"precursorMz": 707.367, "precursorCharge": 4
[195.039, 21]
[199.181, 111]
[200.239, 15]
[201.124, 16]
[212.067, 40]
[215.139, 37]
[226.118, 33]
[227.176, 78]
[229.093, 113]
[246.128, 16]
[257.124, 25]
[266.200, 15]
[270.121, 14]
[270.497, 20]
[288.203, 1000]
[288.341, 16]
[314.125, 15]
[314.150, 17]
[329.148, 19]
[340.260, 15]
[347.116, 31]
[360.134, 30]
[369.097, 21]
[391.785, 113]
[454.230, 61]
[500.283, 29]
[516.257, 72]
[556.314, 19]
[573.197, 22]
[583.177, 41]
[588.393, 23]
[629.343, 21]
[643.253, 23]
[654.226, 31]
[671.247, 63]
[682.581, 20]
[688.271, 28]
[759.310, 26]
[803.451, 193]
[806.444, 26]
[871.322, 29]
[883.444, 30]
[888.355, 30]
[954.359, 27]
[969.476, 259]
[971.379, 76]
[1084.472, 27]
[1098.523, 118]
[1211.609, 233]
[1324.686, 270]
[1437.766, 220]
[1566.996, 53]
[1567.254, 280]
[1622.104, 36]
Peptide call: NNMGEAAAETILIIEPQLDFRPDLR (0.90)
Modifications: none
Molecular formula: C123H200N34O40S
Calculated mass: 2825.4382 Da
Intensity explained: 51%
Bond coverage: 9 of 24
Residues whose order the peaks leave open: G4-A7, T10-L12, I13-D19, F20-R21, P22-D23, L24-R25
Labelled peaks:
[195.039, 21] "?"
[199.181, 111] "internal IL-CO"
[200.239, 15] "?"
[201.124, 16] "?"
[212.067, 40] "b2-NH3"
[215.139, 37] "internal TI"
[226.118, 33] "internal PQ"
[227.176, 78] "internal IL"
[229.093, 113] "b2"
[246.128, 16] "?"
[257.124, 25] "?"
[266.200, 15] "?"
[270.121, 14] "?"
[270.497, 20] "?"
[288.203, 1000] "y2"
[288.341, 16] "?"
[314.125, 15] "?"
[314.150, 17] "?"
[329.148, 19] "internal GEAA"
[340.260, 15] "internal ILI"
[347.116, 31] "?"
[360.134, 30] "b3"
[369.097, 21] "?"
[391.785, 113] "?"
[454.230, 61] "internal PQLD"
[500.283, 29] "y4"
[516.257, 72] "internal DFRP"
[556.314, 19] "?"
[573.197, 22] "?"
[583.177, 41] "?"
[588.393, 23] "?"
[629.343, 21] "?"
[643.253, 23] "?"
[654.226, 31] "?"
[671.247, 63] "b7-NH3"
[682.581, 20] "?"
[688.271, 28] "b7"
[759.310, 26] "b8"
[803.451, 193] "y6"
[806.444, 26] "y13²⁺"
[871.322, 29] "b9-NH3"
[883.444, 30] "?"
[888.355, 30] "b9"
[954.359, 27] "?"
[969.476, 259] "?"
[971.379, 76] "b10-H2O"
[1084.472, 27] "b11-H2O"
[1098.523, 118] "?"
[1211.609, 233] "?"
[1324.686, 270] "?"
[1437.766, 220] "?"
[1566.996, 53] "?"
[1567.254, 280] "?"
[1622.104, 36] "?"

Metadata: Organism(s): Schistosoma mansoni. Recorded for this sample: material: esophageal fragment; time: adult, 45 days after mouse infection. The digest was prepared with trypsin.